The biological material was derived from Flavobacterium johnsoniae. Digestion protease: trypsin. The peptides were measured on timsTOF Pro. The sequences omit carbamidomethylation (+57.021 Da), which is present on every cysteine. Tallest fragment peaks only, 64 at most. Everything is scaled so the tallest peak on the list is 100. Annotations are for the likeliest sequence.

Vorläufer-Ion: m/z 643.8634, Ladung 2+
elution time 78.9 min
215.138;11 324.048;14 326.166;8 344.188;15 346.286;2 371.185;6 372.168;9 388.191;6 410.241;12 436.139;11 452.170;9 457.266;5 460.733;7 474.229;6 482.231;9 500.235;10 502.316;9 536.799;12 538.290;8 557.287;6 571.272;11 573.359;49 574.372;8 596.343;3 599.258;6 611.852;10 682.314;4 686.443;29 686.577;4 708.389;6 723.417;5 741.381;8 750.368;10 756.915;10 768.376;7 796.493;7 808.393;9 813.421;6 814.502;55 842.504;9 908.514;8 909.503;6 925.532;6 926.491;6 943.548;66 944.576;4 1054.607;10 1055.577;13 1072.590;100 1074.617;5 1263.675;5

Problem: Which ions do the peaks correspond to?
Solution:
m/z 1072.59: y9
m/z 943.55: y8
m/z 814.50: y7
m/z 573.36: y5
m/z 686.44: y6
m/z 344.19: b3
m/z 1055.58: y9-NH3
m/z 536.80: y9^2
m/z 215.14: b2
m/z 500.24: LEEQ internal
m/z 502.32: y4
m/z 326.17: b3-H2O
m/z 796.49: y7-H2O
m/z 768.38: b7-NH3
m/z 925.53: y8-H2O

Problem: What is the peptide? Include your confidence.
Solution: TLEEQIAELLK
Reliability: 99%

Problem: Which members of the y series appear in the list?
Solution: y4, y5, y6, y7, y8 and y9.

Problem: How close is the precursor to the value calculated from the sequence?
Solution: Theoretical m/z 643.8637; mass error -0.5 ppm.

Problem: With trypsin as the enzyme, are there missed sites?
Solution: Missed cleavages: none.